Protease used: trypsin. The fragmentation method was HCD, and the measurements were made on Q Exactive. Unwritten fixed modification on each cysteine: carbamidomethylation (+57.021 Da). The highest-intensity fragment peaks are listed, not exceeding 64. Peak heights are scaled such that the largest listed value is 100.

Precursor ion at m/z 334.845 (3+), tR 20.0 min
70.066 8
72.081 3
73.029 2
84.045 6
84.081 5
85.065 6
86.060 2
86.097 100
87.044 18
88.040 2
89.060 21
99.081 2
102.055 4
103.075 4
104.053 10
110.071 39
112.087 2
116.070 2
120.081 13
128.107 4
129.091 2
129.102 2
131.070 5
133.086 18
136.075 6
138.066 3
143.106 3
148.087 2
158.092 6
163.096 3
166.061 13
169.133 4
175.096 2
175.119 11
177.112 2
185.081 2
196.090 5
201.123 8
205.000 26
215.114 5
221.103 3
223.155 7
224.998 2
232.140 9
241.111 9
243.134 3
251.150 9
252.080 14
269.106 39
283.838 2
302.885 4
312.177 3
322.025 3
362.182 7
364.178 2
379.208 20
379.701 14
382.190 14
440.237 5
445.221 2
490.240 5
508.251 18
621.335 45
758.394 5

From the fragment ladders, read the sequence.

For the precursor at m/z 334.845 in charge state 3+, the neutral mass is 1001.513 Da.

From a start of water plus a proton (19.018), the y ions read from the C-terminal end:
y1 175.119: +156.101 = R
y2 232.140: +57.021 = G
y3 379.208: +147.068 = F
y4 508.251: +129.043 = E
y5 621.335: +113.084 = L/I
y6 758.394: +137.059 = H
Between the last y ion and the whole peptide (MH+): 244.13 = a gap that fits F + P, or L/I + M (order open)

Putting the steps together: [gap 244.13]HLEFGR. This is not a full sequence. Each L may be isoleucine.

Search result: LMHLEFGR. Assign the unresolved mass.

LM weighs 244.125, for the gap of 244.13.
Peptide mass: 1001.512 Da (calculated).

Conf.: 0.99
Fragment ions:
imm E-H2O 84.045
imm L/I 86.097
imm E 102.055
imm M 104.053
imm H 110.071
imm R-NH3 112.087
imm F 120.081
y1-NH3 158.092
y1 175.119
y2-NH3 215.114
int(HL-CO) 223.155
y2 232.140
int(MH-CO) 241.111
int(LE) 243.134
int(HL) 251.150
int(MH) 269.106
y3-NH3 362.182
b3-H2O 364.178
y3 379.208
y6^2+ 379.701
b3 382.190
y7^2+ 445.221
y4-H2O 490.240
y4 508.251
y5 621.335
y6 758.394